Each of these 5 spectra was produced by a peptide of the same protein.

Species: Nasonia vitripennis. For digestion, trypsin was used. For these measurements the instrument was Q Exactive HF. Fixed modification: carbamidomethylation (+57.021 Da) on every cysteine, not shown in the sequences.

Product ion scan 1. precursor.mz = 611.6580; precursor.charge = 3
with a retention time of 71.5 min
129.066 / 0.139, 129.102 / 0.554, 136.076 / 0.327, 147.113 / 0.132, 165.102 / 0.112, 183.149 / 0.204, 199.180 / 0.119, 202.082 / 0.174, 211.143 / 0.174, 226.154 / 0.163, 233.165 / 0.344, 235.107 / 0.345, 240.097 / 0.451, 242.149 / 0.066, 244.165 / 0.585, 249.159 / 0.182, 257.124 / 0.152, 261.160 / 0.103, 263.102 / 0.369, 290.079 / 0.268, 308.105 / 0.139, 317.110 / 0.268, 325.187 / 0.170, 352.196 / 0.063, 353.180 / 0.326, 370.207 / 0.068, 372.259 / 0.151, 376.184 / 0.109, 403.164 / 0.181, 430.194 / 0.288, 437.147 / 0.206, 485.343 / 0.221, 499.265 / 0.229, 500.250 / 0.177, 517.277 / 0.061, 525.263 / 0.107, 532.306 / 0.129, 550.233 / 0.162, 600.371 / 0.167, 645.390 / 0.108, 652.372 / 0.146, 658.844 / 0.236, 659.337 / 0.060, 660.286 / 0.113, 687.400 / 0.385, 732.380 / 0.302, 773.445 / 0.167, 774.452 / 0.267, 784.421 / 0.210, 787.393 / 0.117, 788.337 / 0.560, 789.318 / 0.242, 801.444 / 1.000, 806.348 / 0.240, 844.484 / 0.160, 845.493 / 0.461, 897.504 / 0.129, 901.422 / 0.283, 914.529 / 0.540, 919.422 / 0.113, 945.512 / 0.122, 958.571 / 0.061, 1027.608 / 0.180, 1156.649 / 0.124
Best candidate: QQIFCELLNSDLKPK
Est. probability: 0.99
Matched peaks: 147.113 = y1+ +K, 244.165 = y2+ +P, 372.259 = y3+ +K, 485.343 = y4+ +L, 600.371 = y5+ +D, 687.400 = y6+ +S, 801.444 = y7+ +N, 914.529 = y8+ +L, 1027.608 = y9+ +L, 1156.649 = y10+ +E, 658.844 = y11++ +C, 732.380 = y12++ +F, 257.124 = b2+ +QQ, 370.207 = b3+ +I, 517.277 = b4+ +F, 806.348 = b6+ +CE, 919.422 = b7+ +L, 129.102 = y1-H2O+, 226.154 = y2-H2O+, 784.421 = y7-NH3+, 897.504 = y8-NH3+, 240.097 = b2-NH3+, 352.196 = b3-H2O+, 353.180 = b3-NH3+, 499.265 = b4-H2O+, 500.250 = b4-NH3+, 660.286 = b5-NH3+, 788.337 = b6-H2O+, 789.318 = b6-NH3+, 901.422 = b7-H2O+, 202.082 = int(NS), 233.165 = int(IF-CO), 242.149 = int(QI), 261.160 = int(IF), 290.079 = int(CE), 308.105 = int(FC), 317.110 = int(NSD), 403.164 = int(CEL), 430.194 = int(LNSD), 437.147 = int(FCE), 550.233 = int(IFCE)

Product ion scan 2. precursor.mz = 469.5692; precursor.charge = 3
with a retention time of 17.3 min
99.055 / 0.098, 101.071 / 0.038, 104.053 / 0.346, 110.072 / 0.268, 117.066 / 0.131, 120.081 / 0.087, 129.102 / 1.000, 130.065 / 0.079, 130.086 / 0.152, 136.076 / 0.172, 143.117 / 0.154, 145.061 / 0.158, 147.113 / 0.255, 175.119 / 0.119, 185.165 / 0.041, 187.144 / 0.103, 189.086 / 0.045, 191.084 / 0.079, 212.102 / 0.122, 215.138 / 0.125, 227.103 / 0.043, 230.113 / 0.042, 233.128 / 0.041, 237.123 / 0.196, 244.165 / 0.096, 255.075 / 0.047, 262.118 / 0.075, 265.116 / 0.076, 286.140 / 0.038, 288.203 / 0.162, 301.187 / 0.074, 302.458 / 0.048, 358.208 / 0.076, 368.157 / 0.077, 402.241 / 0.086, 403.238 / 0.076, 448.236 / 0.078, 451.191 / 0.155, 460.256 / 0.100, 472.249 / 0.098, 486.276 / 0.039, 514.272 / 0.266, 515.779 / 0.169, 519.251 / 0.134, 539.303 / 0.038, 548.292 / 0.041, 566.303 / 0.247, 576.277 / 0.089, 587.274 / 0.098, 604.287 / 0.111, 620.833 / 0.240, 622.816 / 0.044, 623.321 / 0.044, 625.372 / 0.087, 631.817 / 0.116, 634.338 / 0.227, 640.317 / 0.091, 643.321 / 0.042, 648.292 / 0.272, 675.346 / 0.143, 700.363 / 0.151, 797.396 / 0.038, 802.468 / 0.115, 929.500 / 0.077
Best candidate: GSMTTTKIDNPNK
Est. probability: 0.99
Matched peaks: 147.113 = y1+ +K, 358.208 = y3+ +PN, 472.249 = y4+ +N, 587.274 = y5+ +D, 700.363 = y6+ +I, 929.500 = y8+ +TK, 515.779 = y9++ +T, 566.303 = y10++ +T, 631.817 = y11++ +M, 675.346 = y12++ +S, 145.061 = b2+ +GS, 129.102 = y1-H2O+, 130.086 = y1-NH3+, 622.816 = y11-H2O++, 623.321 = y11-NH3++, 117.066 = a2+, 104.053 = imm M

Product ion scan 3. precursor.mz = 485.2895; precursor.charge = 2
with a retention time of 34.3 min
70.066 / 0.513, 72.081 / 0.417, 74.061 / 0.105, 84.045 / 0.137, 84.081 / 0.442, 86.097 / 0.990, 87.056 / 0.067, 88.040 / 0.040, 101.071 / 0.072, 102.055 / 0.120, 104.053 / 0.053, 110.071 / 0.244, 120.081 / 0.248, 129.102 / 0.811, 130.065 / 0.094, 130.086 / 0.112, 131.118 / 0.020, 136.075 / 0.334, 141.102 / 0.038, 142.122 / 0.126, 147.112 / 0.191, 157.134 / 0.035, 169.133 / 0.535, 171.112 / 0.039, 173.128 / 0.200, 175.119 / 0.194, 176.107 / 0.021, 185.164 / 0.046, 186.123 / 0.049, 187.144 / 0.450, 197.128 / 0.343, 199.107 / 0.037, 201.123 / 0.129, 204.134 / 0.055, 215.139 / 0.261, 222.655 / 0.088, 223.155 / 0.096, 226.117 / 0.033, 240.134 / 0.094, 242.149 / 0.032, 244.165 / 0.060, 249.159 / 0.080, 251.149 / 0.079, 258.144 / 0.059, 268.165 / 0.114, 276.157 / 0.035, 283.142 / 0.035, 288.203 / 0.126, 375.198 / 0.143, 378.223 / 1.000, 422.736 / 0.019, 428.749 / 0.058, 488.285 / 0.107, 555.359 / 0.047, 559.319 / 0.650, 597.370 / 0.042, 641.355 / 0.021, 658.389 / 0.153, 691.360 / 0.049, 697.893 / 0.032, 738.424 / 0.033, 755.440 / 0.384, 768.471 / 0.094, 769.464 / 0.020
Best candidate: ITPVALGNGK
Est. probability: 0.99
Matched peaks: 147.112 = y1+ +K, 204.134 = y2+ +G, 375.198 = y4+ +GN, 488.285 = y5+ +L, 559.319 = y6+ +A, 658.389 = y7+ +V, 755.440 = y8+ +P, 378.223 = y8++, 428.749 = y9++ +T, 215.139 = b2+ +IT, 129.102 = y1-H2O+, 130.086 = y1-NH3+, 186.123 = y2-H2O+, 641.355 = y7-NH3+, 197.128 = b2-H2O+, 187.144 = a2+, 171.112 = int(VA), 199.107 = int(TP), 242.149 = int(ALG), 268.165 = int(PVA), 70.066 = imm P, 72.081 = imm V, 74.061 = imm T, 84.081 = imm K-NH3, 86.097 = imm L/I, 87.056 = imm N

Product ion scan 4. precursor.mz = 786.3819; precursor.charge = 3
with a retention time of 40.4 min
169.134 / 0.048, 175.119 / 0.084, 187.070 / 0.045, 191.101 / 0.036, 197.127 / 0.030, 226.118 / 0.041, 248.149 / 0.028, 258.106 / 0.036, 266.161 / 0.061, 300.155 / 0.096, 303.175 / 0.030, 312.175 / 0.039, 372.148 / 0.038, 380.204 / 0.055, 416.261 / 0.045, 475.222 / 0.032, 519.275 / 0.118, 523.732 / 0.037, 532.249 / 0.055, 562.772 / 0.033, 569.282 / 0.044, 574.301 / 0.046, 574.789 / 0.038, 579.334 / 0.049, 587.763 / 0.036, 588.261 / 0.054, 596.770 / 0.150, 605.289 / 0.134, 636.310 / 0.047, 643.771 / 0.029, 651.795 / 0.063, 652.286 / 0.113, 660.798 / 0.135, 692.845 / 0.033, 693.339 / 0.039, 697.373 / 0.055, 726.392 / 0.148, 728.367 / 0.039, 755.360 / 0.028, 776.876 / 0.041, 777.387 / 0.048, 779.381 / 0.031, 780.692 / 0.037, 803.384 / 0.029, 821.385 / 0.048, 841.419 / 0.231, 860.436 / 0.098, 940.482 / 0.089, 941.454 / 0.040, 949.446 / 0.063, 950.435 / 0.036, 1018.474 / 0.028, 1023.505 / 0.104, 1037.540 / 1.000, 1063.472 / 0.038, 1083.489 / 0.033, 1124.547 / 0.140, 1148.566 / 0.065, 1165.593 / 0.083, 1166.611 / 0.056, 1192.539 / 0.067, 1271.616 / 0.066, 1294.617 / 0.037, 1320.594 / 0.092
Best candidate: HKNPQSEQNEQPVDFYLQR
Est. probability: 0.99
Matched peaks: 175.119 = y1+ +R, 303.175 = y2+ +Q, 416.261 = y3+ +L, 726.392 = y5+ +FY, 841.419 = y6+ +D, 940.482 = y7+ +V, 1037.540 = y8+ +P, 519.275 = y8++, 1165.593 = y9+ +Q, 266.161 = b2+ +HK, 380.204 = b3+ +N, 821.385 = b7+, 949.446 = b8+ +Q, 475.222 = b8++, 532.249 = b9++ +N, 1192.539 = b10+ +E, 596.770 = b10++, 1320.594 = b11+ +Q, 660.798 = b11++, 1148.566 = y9-NH3+, 574.301 = y9-H2O++, 574.789 = y9-NH3++, 248.149 = b2-H2O+, 803.384 = b7-H2O+, 523.732 = b9-NH3++, 587.763 = b10-H2O++, 588.261 = b10-NH3++, 651.795 = b11-H2O++, 652.286 = b11-NH3++, 1083.489 = b18-NH3++, 169.134 = int(PV-CO), 197.127 = int(PV), 226.118 = int(PQ), 258.106 = int(EQ), 372.148 = int(EQN)

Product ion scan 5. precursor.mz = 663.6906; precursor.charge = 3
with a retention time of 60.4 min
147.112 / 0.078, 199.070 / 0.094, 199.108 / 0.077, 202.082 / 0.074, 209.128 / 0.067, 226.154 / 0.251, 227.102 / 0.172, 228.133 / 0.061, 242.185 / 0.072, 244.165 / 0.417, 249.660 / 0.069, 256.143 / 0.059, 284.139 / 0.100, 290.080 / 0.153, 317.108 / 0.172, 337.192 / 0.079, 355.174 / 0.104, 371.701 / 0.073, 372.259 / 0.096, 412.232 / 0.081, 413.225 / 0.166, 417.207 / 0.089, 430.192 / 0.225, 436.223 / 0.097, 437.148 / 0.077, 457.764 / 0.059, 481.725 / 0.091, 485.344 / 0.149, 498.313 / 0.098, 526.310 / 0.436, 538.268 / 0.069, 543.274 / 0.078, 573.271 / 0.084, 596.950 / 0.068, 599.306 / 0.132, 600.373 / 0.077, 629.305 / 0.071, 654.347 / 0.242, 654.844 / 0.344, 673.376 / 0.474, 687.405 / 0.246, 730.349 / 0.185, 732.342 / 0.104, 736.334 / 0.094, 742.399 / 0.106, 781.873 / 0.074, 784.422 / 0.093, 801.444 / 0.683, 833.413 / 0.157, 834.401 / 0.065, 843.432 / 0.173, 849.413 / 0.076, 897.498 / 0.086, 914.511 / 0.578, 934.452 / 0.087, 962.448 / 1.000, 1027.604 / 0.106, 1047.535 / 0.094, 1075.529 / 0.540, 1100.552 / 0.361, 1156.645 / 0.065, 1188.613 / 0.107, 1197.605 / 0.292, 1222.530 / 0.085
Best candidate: RQQIFCELLNSDLKPK
Est. probability: 0.99
Matched peaks: 147.112 = y1+ +K, 244.165 = y2+ +P, 372.259 = y3+ +K, 485.344 = y4+ +L, 600.373 = y5+ +D, 687.405 = y6+ +S, 801.444 = y7+ +N, 457.764 = y8++ +L, 1027.604 = y9+ +L, 1156.645 = y10+ +E, 413.225 = b3+ +RQQ, 526.310 = b4+ +I, 673.376 = b5+ +F, 337.192 = b5++, 833.413 = b6+ +C, 417.207 = b6++, 962.448 = b7+ +E, 481.725 = b7++, 1075.529 = b8+ +L, 538.268 = b8++, 1188.613 = b9+ +L, 784.422 = y7-NH3+, 897.498 = y8-NH3+, 498.313 = a4+, 934.452 = a7+, 1047.535 = a8+, 202.082 = int(NS), 228.133 = int(LN), 242.185 = int(LK), 290.080 = int(CE), 317.108 = int(NSD), 430.192 = int(LNSD), 437.148 = int(FCE)
Likely co-fragmented peptide: KPWALTFSYGR [z=2] - 226.154 = b2+, 412.232 = b3+, 629.305 = y5+, 730.349 = y6+, 843.432 = y7+, 1100.552 = y9+, 1197.605 = y10+

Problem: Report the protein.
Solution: Uncharacterized protein (A0A7M7IP25).

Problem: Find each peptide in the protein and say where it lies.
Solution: ITPVALGNGK (92-101), GSMTTTKIDNPNK (106-118), RQQIFCELLNSDLKPK (277-292), QQIFCELLNSDLKPK (278-292), HKNPQSEQNEQPVDFYLQR (326-344).

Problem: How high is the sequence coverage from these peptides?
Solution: Coverage = 58/408 residues = 14%.